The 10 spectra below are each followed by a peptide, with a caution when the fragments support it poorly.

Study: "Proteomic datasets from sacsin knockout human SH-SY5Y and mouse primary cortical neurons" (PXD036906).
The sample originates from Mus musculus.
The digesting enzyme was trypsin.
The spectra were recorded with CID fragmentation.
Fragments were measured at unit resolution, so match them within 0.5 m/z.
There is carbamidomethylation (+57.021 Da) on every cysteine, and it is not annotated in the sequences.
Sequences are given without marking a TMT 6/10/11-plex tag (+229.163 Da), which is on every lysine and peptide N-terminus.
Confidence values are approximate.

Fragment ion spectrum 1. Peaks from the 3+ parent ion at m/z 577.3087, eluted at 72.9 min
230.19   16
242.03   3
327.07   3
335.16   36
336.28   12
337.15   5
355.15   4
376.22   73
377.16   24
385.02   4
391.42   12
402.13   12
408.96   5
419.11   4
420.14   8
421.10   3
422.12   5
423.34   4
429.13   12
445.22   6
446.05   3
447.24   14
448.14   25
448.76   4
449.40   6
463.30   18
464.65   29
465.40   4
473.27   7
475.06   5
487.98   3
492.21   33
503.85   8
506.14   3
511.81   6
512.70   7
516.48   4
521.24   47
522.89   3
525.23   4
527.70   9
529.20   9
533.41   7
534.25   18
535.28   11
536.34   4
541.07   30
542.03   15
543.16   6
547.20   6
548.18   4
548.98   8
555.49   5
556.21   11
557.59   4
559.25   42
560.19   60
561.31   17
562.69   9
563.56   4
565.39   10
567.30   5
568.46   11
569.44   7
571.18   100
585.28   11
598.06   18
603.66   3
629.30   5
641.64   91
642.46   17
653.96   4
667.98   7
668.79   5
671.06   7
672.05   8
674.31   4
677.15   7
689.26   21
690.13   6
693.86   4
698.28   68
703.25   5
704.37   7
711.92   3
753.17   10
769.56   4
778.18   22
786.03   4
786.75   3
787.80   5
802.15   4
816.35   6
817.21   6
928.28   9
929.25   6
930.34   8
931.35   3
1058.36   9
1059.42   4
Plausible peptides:
- DGPASEAALQLLCR - firm, 98%
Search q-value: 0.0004 | Protein: E3 ubiquitin-protein ligase RNF187 (Rnf187, Q8BFX1) | Neutral mass: 1728.904 Da
Identified fragments:
precursor-H2O 3+	571.18
b11 2+	641.64
b12 2+	698.28
b9 2+	521.24
y2	335.16
b8 2+	464.65
y3	448.14
y5	689.26
b7 2+	429.13
b2	402.13
b10 2+	585.28
b8	928.28
y5 13C	690.13
b8 13C	929.25

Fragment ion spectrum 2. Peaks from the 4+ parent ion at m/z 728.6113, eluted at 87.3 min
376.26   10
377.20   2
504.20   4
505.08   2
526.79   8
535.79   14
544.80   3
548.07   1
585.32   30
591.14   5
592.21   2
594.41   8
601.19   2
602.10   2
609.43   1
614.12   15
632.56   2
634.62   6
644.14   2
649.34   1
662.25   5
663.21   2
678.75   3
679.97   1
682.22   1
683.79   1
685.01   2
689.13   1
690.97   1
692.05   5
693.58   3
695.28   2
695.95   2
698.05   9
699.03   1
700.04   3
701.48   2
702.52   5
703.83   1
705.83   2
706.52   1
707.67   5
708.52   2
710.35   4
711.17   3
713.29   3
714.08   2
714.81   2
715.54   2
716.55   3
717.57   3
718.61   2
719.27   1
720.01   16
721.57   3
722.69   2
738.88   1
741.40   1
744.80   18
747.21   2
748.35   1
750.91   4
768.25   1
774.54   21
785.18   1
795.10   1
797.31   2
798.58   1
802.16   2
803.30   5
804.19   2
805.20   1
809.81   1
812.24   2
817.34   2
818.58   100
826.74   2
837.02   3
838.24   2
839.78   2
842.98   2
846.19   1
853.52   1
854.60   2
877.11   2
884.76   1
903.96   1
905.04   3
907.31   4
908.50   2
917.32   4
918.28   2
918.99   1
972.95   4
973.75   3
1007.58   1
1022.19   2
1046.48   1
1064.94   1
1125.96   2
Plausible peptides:
- ILQDYVEHQVDDEMM[Oxidation]SAASQK - fair, 80%
- ILQDYVEHQVDDEM[Oxidation]MSAASQK - speculative, 15%
Localization is not certain.
Protein: Asparagine synthetase [glutamine-hydrolyzing] (Asns, Q61024) | Neutral mass: 2910.416 Da
Identified fragments, assuming the first:
y9 2+ or b8 2+	614.12
y1	376.26
y3	591.14
y4	662.25
y6-NH3	803.30
y2	504.20
b14 2+	972.95
b13 2+	907.31
y6-NH3 13C	804.19
y4 13C	663.21
y2 13C	505.08
y3 13C	592.21
y1 13C	377.20

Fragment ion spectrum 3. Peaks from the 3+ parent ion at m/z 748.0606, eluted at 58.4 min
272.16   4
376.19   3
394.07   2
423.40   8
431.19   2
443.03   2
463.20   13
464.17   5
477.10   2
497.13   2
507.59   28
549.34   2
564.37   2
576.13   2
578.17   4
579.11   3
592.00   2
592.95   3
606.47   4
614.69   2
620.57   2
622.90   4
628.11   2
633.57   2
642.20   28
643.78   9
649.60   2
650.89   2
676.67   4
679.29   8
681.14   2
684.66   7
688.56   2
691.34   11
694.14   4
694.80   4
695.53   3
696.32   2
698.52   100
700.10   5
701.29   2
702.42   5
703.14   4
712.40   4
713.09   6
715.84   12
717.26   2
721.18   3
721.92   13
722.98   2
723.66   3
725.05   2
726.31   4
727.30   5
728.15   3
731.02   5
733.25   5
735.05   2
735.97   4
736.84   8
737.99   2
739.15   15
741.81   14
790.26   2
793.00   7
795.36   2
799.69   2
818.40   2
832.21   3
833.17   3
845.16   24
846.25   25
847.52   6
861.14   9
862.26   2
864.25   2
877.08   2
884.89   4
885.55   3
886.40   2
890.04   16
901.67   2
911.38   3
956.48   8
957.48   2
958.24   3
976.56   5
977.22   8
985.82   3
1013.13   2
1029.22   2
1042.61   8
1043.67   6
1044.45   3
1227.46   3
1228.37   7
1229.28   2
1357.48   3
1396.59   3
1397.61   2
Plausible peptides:
- DVFQAAPAQEAPQTSSLPR - good, 90%
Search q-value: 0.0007 | Protein: TRIO and F-actin-binding protein (Triobp, Q99KW3) | Neutral mass: 2241.160 Da
Identified fragments:
y13 2+ or a4	691.34
b10 2+	643.78
b17-H2O 2+	977.22
y9	956.48
b4-NH3	702.42
y2	272.16
y8	885.55
y9 13C	957.48

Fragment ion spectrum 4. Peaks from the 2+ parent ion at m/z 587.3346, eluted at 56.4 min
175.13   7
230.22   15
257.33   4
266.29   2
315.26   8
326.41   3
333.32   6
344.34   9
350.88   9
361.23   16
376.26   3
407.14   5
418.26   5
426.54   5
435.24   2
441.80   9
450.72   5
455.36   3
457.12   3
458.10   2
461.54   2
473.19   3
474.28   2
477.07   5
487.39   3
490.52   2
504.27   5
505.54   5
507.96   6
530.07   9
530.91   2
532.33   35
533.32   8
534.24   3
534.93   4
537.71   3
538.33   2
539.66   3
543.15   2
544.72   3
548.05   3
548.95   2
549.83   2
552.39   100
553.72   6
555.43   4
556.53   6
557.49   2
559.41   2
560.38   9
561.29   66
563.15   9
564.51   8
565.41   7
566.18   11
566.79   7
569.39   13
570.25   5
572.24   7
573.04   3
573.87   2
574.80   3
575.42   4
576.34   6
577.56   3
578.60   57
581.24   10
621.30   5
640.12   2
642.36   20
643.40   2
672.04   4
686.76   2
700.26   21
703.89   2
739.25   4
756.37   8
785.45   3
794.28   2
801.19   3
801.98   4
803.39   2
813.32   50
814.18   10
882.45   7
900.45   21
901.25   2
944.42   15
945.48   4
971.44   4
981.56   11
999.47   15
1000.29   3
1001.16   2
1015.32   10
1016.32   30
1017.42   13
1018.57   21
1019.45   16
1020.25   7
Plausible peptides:
- MGNPALSVR - firm, 99%
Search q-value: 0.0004 | Protein: Trafficking protein particle complex subunit 9 (Trappc9, Q3U0M1) | Neutral mass: 1172.655 Da
Identified fragments:
precursor-H2O 2+	578.60
y8 or b6	813.32
b3	532.33
b5	700.26
b7	900.45
y6	642.36
y3 or b1	361.23
b8	999.47
b8-H2O	981.56
y7	756.37
b3 13C	533.32
b7-H2O	882.45
y1	175.13
a1	333.32
a3	504.27
b2	418.26
b8 13C	1000.29
b7 13C	901.25
y6 13C	643.40

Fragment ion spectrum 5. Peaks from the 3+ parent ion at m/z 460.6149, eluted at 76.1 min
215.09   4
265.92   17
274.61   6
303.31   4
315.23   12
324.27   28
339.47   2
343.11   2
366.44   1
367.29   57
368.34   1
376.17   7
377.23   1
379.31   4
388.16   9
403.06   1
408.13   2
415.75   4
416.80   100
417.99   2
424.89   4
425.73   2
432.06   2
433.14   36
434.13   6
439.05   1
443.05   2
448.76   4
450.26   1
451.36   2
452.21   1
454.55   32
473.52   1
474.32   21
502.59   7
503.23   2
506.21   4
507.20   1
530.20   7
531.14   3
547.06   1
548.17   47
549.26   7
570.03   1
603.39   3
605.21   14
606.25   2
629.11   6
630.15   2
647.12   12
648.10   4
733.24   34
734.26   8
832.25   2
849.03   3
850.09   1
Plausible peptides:
- YIVQVDGK - firm, 99%
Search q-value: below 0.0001 | Protein: Mitochondrial carrier homolog 1 (Mtch1, Q791T5) | Neutral mass: 1378.823 Da
Identified fragments:
b5 2+	416.80
b4 2+	367.29
y3	548.17
y2	433.14
b4	733.24
precursor-H2O 3+	454.55
y4 2+	324.27
b6 2+	474.32
b3	605.21
y4-H2O 2+	315.23
y4	647.12
y5 2+	388.16
b4 13C	734.26
y1	376.17
y3-H2O	530.20
y3 13C	549.26
b7 2+	502.59
y2 13C	434.13
y3 2+	274.61
y4 13C	648.10
b2	506.21
b3 13C	606.25
b5	832.25
y1 13C	377.23
b2 13C	507.20

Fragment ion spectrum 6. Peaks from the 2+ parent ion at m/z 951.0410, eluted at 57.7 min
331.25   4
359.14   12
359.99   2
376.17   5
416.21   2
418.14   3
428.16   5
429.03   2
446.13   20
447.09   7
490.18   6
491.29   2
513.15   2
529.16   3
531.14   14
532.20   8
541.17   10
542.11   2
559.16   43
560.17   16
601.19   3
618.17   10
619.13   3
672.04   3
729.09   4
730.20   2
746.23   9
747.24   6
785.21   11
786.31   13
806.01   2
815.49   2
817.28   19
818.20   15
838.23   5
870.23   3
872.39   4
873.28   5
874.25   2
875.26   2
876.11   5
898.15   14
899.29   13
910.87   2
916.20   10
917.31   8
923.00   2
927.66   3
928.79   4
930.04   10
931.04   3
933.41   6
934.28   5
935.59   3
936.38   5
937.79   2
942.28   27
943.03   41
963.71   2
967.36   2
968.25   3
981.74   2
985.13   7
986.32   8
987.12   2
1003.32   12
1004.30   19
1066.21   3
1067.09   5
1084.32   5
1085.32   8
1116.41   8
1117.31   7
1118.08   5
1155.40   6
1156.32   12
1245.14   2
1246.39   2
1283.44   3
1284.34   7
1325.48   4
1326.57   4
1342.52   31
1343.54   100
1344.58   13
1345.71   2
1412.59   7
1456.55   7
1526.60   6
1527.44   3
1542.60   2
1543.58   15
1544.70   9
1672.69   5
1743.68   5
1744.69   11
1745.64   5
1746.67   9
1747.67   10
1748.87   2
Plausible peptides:
- ESLPELSVAQQNK - firm, 99%
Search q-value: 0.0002 | Protein: COP9 signalosome complex subunit 7b (Cops7b, Q8BV13) | Neutral mass: 1900.067 Da
Identified fragments:
b3	559.16
y10	1342.52
b2	446.13
y5	817.28
b3 13C	560.17
b6	898.15
a3	531.14
y7	1003.32
b1 or y1-NH3	359.14
b5	785.21
y6	916.20
y3	618.17
b3-H2O	541.17
y4	746.23
y8	1116.41
y7-NH3	986.32
b2 13C	447.09
y8 13C	1117.31
y2	490.18
y4 13C	747.24
b9	1155.40
b2-H2O	428.16
b8	1084.32
y1	376.17
y10-NH3	1325.48
y10-NH3 13C	1326.57
a2	418.14
y3-NH3	601.19
y3 13C	619.13
b10	1283.44
y12	1542.60
y2 13C	491.29
b3-H2O 13C	542.11
y7-NH3 13C	987.12
b7-H2O	967.36

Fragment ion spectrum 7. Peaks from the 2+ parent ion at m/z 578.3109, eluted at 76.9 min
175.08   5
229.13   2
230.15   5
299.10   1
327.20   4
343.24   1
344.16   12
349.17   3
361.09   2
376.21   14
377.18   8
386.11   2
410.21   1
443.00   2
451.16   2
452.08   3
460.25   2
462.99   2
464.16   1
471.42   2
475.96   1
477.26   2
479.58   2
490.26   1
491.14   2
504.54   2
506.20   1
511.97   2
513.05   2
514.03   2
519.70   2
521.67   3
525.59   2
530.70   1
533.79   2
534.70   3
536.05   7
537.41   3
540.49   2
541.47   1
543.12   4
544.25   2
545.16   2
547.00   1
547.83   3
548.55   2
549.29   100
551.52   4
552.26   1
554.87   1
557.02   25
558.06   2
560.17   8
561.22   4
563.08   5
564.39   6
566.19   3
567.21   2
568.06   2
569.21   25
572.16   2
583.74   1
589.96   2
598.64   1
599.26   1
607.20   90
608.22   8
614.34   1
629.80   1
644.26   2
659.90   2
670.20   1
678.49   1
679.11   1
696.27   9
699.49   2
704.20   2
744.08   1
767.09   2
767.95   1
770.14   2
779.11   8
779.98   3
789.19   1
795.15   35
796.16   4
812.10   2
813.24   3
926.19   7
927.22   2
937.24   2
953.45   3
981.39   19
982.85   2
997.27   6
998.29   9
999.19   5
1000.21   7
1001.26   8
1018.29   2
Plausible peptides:
- FGDFVWR - firm, 98%
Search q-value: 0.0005 | Neutral mass: 1154.607 Da
Identified fragments:
b3	549.29
y4	607.20
b5	795.15
precursor-H2O 2+	569.21
b6	981.39
y2-NH3	344.16
b4	696.27
y6	779.11
y4 13C	608.22
b1	377.18
y1	175.08
b5 13C	796.16
a6	953.45
a1	349.17
y6 13C	779.98
y2	361.09
y3	460.25

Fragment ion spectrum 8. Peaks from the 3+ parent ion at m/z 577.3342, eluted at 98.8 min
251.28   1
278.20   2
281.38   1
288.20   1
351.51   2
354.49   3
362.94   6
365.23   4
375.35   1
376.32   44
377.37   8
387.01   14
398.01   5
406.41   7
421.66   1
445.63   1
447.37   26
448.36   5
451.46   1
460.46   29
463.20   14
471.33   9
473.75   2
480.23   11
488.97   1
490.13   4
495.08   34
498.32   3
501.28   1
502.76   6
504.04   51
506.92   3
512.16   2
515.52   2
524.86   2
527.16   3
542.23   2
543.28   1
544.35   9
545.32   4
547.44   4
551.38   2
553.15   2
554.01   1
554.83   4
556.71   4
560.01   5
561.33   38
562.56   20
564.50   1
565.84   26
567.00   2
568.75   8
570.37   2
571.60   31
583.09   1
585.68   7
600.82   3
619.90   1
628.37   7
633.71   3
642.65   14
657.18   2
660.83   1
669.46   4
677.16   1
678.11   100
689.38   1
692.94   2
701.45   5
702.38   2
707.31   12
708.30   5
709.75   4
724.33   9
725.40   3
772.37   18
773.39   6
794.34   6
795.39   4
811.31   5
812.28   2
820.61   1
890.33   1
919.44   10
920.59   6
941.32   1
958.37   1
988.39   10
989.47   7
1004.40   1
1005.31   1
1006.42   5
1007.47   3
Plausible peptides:
- LASSIAFSYNAK - firm, 99%
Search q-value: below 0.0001 | Protein: Neurobeachin (Nbea, Q9EPN1) | Neutral mass: 1728.981 Da
Identified fragments:
b11 2+	678.11
b8 2+	504.04
y1	376.32
y3	561.33
b8-H2O 2+	495.08
b7 2+	460.46
y2	447.37
b6	772.37
b6 2+	387.01
b10 2+	642.65
y4-NH3	707.31
y6 2+	480.23
b7	919.44
y4	724.33
y3-NH3	544.35
y1 13C	377.37
b6 13C	773.39
y5-NH3	794.34
b7 13C	920.59
b5	701.45
y5	811.31
y2 13C	448.36
b8	1006.42
y4-NH3 13C	708.30
y5-NH3 13C	795.39
y3-NH3 13C	545.32
b8 13C	1007.47
y4 13C	725.40
y5 13C	812.28
b5 13C	702.38

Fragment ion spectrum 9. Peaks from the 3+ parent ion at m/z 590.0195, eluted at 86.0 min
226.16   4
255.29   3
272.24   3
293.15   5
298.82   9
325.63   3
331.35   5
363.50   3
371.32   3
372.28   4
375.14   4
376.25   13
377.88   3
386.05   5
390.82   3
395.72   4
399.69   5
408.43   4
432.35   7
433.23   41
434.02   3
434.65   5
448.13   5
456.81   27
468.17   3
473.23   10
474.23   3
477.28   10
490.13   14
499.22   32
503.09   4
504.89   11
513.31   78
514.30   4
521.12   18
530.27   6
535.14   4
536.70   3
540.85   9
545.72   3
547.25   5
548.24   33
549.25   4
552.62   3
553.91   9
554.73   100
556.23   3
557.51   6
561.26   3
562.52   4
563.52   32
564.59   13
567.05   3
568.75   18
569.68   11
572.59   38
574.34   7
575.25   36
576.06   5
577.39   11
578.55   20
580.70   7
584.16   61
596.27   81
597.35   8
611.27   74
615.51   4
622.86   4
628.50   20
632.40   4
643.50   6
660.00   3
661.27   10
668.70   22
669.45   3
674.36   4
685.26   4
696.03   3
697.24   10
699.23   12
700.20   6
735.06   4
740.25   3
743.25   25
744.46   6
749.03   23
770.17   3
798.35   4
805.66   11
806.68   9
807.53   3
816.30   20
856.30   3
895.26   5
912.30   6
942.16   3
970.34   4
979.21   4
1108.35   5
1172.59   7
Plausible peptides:
- RPTTLNLFPQVPR - firm, 99%
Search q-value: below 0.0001 | Protein: C-Jun-amino-terminal kinase-interacting protein 1 (Mapk8ip1, Q9WVI9) | Neutral mass: 1767.037 Da
Identified fragments:
y5	596.27
b7 2+	513.31
y4	499.22
b6 2+	456.81
y6	743.25
b11 2+	749.03
b10 2+	699.23
y5 2+	298.82
y5 13C	597.35
b8	1172.59
b6	912.30
b1	386.05
y8	970.34
y6 2+	372.28
b4	685.26
b5	798.35
a3	556.23
y7	856.30

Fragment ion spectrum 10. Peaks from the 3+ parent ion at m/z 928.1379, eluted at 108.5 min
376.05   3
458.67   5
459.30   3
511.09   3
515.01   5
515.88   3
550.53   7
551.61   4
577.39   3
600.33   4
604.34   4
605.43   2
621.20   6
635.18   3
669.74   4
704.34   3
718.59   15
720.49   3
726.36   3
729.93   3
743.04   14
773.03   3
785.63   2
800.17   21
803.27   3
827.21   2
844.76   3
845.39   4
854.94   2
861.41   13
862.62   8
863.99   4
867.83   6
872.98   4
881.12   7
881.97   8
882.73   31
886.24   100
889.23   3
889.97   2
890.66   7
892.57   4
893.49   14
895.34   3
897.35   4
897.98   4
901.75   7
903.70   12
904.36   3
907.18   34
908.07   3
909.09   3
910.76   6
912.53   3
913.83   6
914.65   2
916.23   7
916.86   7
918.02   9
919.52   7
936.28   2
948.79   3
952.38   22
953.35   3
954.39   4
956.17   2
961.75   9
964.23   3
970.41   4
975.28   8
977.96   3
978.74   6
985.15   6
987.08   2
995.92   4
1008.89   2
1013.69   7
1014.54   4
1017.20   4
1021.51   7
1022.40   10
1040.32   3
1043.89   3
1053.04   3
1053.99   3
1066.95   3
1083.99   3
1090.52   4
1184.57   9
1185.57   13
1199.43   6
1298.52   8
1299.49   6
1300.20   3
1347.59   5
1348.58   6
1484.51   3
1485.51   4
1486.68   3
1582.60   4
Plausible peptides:
- DGSDGAALLAVVHYYCPEQMK - firm, 99%
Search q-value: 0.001 | Protein: Calmodulin-regulated spectrin-associated protein 1 (Camsap1, A2AHC3) | Neutral mass: 2781.392 Da
Identified fragments:
b16-H2O 2+	952.38
b14 2+	800.17
b13 2+	718.59
y9 2+	743.04
y5	861.41
b16 2+	961.75
y7	1184.57
b12	1298.52
y6	1021.51
b12 13C	1299.49
y8	1347.59
b4	604.34
b7	803.27